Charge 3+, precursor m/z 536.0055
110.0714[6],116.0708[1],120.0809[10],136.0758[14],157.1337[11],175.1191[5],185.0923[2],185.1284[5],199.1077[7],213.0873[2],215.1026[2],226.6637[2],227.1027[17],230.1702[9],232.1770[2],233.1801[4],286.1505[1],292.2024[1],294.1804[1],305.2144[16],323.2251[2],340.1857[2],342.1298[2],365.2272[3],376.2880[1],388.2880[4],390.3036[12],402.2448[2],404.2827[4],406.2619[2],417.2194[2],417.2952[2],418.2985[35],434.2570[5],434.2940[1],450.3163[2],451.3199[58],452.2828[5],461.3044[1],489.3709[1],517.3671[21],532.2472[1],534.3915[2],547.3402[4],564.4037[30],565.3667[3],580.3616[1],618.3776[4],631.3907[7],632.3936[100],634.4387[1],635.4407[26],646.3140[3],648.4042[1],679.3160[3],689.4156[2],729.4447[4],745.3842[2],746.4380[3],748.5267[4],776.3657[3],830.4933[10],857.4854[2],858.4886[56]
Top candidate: (tmtpro)-IVDPEIALK(tmtpro)
Est. probability: 99%
PTMs: a TMTpro tag on the N-terminus and a TMTpro tag on K9
Formula: C62[13C]14H130N12[15N]4O20
Precursor mass error: -3.2 ppm
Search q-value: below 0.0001
Protein: Cleavage stimulation factor subunit 2 (CSTF2, P33240)
Position in protein: 181-189
Species: Homo sapiens
Measured neutral mass: 1604.995 Da
Interpreted peaks:
451.3199: y1
564.4037: y2
635.4407: y3
748.5267: y4
418.2985: b1
517.3671: b2
632.3936: b3
729.4447: b4
858.4886: b5
434.2940: y1-NH3
390.3036: a1
489.3709: a2
830.4933: a5
157.1337: internal IA-CO
185.0923: internal DP-CO
185.1284: internal IA
199.1077: internal PE-CO
213.0873: internal DP
215.1026: internal VD
227.1027: internal PE
340.1857: internal PEI
342.1298: internal DPE
305.2144: whole tag

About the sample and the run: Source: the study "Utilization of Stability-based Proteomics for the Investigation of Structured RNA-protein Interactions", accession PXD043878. The sample comes from Homo sapiens. Digestion enzyme: trypsin. Instrument: Orbitrap Exploris 480 (fragmentation by HCD).